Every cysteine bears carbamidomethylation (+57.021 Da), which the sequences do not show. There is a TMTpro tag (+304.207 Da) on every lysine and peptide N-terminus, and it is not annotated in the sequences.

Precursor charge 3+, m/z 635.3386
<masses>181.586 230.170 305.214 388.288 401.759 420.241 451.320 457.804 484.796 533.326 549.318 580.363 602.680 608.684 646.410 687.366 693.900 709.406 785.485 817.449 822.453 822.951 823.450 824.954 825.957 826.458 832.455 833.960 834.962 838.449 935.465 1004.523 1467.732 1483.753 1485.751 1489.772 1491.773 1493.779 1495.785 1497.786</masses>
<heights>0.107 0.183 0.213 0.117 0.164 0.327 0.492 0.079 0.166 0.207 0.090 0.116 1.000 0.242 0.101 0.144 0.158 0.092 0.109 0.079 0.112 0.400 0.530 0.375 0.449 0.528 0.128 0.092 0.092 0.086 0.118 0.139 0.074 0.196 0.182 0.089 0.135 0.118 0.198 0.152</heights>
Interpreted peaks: p-H3PO4³⁺ at 602.680; y(1) at 451.320; b(1) at 420.241; cleaved tag at 305.214; b(2) at 533.326; b(6)-H3PO4²⁺ at 484.796; b(4)²⁺ at 401.759; y(9)-H3PO4²⁺ at 693.900; y(6)-H3PO4 at 1004.523; y(2) at 580.363; b(4)-NH3 at 785.485; b(3) at 646.410; y(3) at 709.406; b(7)-H3PO4²⁺ at 549.318; y(4) at 838.449; y(9)-NH3 at 1467.732
Rank 1: DIIRPS[+79.9663]EEEK - 99%
Mods: phosphorylation on S6 | Monoisotopic mass: 1902.9949 Da | Explained intensity: 42% | Backbone bonds with an ion: 8 of 9 | From protein: ubiquitinyl hydrolase 1 (PF3D7_1408700, Q8IM09) | Protein positions: 1366-1375 | Species: Plasmodium falciparum | Observed mass: 1902.994 Da | Residues whose order the peaks leave open: P5-S6

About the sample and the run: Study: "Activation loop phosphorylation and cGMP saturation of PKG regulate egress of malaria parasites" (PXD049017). Origin (species): Plasmodium falciparum 3D7. Experimental condition: strain: 3D7; material: schizonts; treatment: compound 2 for 2 h then washout for 15 min; extract: phosphopeptides (SMOAC TiO2 and Fe-NTA), high pH reversed-phase fraction; tmt mix: PKG-GFP control, pkg T695A and pkg T695E lines (rapamycin treated), 3 biological x 2 technical replicates; fraction: 4. The peptides result from digestion with trypsin. Fragmentation by HCD; spectra measured on Orbitrap Eclipse.